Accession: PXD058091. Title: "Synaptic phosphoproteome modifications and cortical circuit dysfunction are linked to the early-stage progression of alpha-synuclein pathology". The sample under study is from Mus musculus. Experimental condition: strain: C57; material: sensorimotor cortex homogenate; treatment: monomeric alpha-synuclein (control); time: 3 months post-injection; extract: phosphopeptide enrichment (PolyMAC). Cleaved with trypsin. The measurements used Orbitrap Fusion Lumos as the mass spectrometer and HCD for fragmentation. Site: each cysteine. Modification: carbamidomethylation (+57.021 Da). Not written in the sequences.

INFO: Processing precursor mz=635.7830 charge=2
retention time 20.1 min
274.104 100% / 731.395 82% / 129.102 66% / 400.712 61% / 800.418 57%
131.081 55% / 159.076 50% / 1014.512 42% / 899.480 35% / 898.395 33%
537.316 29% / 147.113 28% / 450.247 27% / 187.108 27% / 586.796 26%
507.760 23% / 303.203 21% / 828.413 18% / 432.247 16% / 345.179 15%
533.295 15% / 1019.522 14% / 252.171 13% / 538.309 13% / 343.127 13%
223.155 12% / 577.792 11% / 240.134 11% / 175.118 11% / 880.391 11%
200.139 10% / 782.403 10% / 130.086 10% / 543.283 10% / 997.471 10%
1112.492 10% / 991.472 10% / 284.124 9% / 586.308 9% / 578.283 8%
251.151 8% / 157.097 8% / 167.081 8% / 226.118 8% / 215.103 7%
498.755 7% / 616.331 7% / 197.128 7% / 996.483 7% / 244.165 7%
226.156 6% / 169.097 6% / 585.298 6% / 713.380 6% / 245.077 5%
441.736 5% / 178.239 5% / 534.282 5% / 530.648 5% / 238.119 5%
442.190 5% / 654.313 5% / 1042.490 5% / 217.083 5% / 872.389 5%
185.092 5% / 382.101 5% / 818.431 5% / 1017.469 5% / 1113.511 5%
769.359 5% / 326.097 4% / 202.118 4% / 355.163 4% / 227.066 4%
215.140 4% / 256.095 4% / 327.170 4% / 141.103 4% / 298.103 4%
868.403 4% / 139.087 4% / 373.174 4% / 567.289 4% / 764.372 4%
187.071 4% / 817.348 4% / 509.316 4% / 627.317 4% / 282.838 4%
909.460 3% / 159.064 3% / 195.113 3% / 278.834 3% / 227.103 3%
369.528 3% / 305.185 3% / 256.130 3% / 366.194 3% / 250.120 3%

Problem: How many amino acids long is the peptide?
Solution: It contains 12 residues.

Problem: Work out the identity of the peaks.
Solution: 147.113 (y(1)), 303.203 (y(3)), 432.247 (y(4)), 533.295 (y(5)), 731.395 (y(7)), 898.395 (y(8)), 997.471 (y(9)), 1112.492 (y(10)), 159.076 (b(2)), 274.104 (b(3)), 373.174 (b(4)), 129.102 (y(1)-H2O), 130.086 (y(1)-NH3), 616.331 (y(6)-H2O), 713.380 (y(7)-H2O), 800.418 (y(8)-H3PO4), 880.391 (y(8)-H2O), 400.712 (y(8)-H3PO4^2), 899.480 (y(9)-H3PO4), 450.247 (y(9)-H3PO4^2), 1014.512 (y(10)-H3PO4), 507.760 (y(10)-H3PO4^2), 543.283 (y(11)-H3PO4^2), 256.095 (b(3)-H2O), 355.163 (b(4)-H2O), 442.190 (b(5)-H3PO4), 131.081 (a(2)), 345.179 (a(4)), 586.796 (precursor-H3PO4^2), 157.097 (int. GV), 187.071 (int. AD), 187.108 (int. DV-CO), 215.103 (int. DV), 382.101 (int. DVS[Phospho])

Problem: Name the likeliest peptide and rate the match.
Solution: SADVS[Phospho]PTTEGVK
Assignment confidence: firm